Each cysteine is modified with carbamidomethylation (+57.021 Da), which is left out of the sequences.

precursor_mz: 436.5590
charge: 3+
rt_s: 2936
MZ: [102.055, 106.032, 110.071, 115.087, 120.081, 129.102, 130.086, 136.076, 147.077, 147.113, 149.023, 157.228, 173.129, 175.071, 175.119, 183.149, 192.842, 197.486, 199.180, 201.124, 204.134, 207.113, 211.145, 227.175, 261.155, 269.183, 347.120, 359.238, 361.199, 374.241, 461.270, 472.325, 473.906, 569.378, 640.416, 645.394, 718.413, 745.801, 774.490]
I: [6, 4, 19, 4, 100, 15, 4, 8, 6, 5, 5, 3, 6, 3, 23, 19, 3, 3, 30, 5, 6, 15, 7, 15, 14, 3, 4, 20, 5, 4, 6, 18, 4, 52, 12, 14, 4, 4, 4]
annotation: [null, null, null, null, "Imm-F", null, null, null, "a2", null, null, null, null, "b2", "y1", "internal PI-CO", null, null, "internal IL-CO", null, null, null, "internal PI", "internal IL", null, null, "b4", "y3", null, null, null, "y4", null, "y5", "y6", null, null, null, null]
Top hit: SSGDSSFAPILAR
Match confidence: high
Could also be: nothing close
Elemental formula: C56H90N16O20
Monoisotopic mass: 1306.6517 Da
Error: +2.6 ppm
Matched intensity: 64%
From protein: 2-dehydro-3-deoxyphosphooctonate aldolase (kdsA, P56060)
Residues: 216-228
Residues whose order the peaks leave open: G3-D4, S5-F7, L11-A12

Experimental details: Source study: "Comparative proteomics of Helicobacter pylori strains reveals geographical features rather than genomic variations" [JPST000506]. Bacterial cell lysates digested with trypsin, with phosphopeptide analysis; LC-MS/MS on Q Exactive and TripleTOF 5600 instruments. Sample conditions: organism: Helicobacter pylori. Proteins were subjected to digestion with trypsin.